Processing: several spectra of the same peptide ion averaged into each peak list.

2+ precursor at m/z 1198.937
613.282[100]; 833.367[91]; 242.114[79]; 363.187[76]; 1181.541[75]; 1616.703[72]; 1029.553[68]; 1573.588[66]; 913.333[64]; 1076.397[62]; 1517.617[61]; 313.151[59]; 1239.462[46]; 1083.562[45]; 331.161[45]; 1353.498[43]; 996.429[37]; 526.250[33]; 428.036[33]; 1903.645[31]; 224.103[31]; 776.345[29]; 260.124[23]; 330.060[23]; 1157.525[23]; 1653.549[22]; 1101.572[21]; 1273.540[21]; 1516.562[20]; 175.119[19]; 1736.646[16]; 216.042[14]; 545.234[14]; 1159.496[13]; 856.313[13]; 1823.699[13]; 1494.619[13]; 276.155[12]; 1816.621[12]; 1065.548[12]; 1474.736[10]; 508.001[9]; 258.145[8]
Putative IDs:
#1 ASTAYS(ph)YGYNYYGY(ph)SYSEK | 20%
#2 ASTAYS(ph)YGYNYY(ph)GYSYSEK | 15%
#3 ASTAYS(ph)YGYNY(ph)YGYSYSEK | 10%
#4 ASTAYS(ph)YGY(ph)NYYGYSYSEK | 10%
Assignments (first sequence): 216.042 -> imm. Y(ph) | 242.114 -> b3-18 | 258.145 -> y2-18 | 260.124 -> b3 | 276.155 -> y2 | 313.151 -> b4-18 | 331.161 -> b4 | 363.187 -> y3 | 526.250 -> y4 | 613.282 -> y5 | 856.313 -> y6 | 913.333 -> y7 | 1076.397 -> y8 | 1239.462 -> y9 | 1353.498 -> y10 | 1516.562 -> y11 | 1573.588 -> y12 | 1736.646 -> y13 | 1903.645 -> y14

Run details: organism=Escherichia coli. These are HCD spectra.